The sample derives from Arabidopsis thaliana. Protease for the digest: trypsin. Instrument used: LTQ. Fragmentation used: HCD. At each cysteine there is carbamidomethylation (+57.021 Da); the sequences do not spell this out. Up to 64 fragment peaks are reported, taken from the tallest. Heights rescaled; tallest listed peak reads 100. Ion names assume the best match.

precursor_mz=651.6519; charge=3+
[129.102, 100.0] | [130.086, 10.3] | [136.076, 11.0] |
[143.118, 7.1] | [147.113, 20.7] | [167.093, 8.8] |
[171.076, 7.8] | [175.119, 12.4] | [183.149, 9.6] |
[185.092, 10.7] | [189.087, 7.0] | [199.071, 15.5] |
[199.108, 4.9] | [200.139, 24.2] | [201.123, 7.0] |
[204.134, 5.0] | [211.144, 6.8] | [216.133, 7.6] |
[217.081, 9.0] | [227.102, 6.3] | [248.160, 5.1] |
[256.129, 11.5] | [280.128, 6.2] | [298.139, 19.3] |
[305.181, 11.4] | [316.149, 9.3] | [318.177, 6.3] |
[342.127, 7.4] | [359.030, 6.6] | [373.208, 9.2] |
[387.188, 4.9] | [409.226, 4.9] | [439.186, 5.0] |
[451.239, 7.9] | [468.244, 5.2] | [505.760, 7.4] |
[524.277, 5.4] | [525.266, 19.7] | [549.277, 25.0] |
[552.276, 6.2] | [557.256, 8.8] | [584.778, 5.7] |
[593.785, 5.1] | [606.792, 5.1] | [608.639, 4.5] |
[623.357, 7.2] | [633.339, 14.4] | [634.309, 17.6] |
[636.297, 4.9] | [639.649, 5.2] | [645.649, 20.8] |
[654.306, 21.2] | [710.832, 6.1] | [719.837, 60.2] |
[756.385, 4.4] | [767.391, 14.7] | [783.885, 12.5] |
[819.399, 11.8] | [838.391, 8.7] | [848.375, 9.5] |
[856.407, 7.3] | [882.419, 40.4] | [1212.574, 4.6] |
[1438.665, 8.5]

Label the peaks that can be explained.
mz,ion
147.113,y(1) +K
248.160,y(2) +T
305.181,y(3) +G
468.244,y(4) +Y
525.266,y(5) +G
654.306,y(6) +E
767.391,y(7) +I
882.419,y(8) +D
505.760,y(9)++ +K
549.277,y(10)++ +S
1212.574,y(11) +D
606.792,y(11)++
1438.665,y(13) +PE
719.837,y(13)++
783.885,y(14)++ +K
819.399,y(15)++ +A
608.639,y(17)+++ +SV
217.081,b(2) +ES
316.149,b(3) +V
387.188,b(4) +A
856.407,b(8)
593.785,b(11)++ +SKD
129.102,y(1)-H2O
130.086,y(1)-NH3
636.297,y(6)-H2O
710.832,y(13)-H2O++
199.071,b(2)-H2O
298.139,b(3)-H2O
838.391,b(8)-H2O
584.778,b(11)-H2O++
189.087,a(2)
645.649,parent-H2O+++
199.108,int PE-CO
200.139,int AK
216.133,int SK
227.102,int PE
342.127,int PED
557.256,int PEDSK
136.076,immonium Y

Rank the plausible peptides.
ESVAKPEDSKDIEGYGTK (almost certain)